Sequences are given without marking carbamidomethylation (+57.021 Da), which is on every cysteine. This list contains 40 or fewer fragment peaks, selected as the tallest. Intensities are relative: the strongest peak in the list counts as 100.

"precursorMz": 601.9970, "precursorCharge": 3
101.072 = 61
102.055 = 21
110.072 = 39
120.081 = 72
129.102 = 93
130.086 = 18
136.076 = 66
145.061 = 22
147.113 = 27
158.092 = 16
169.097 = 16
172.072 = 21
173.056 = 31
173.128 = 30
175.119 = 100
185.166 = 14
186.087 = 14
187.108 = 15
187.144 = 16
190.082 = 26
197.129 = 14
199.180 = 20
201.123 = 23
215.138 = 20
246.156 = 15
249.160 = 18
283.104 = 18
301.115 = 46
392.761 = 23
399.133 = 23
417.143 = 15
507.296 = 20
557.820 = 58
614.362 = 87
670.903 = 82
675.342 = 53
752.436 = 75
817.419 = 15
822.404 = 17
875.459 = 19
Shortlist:
1. DGQYLLTGGDRGVVVVR (0.99)
Mods: none
Calculated monoisotopic mass: 1802.9639 Da
Precursor mass error: +2.9 ppm
Source protein: Lipopolysaccharide-responsive and beige-like anchor protein (LRBA, P50851)
Residues: 2790-2806
Taxon: Homo sapiens
Neutral mass: 1802.969 Da
Annotated peaks: 101.072 imm. Q | 136.076 imm. Y | 145.061 a2+ | 158.092 y1-NH3+ | 173.056 b2+ | 175.119 y1+ | 186.087 internal GQ | 187.144 internal LT-CO | 197.129 internal LT-H2O | 215.138 internal LT | 283.104 b3-H2O+ | 301.115 b3+ | 392.761 y7++ | 507.296 y10++ | 557.820 y11++ | 614.362 y12++ | 670.903 y13++ | 752.436 y14++

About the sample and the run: Sampled organism(s): Homo sapiens. Recorded for this sample: material: peripheral blood mononuclear cells; treatment: untreated control; extract: cytoplasmic proteins; method: LC-MS/MS, Q Exactive. Protease: trypsin. How were the ions fragmented? By HCD.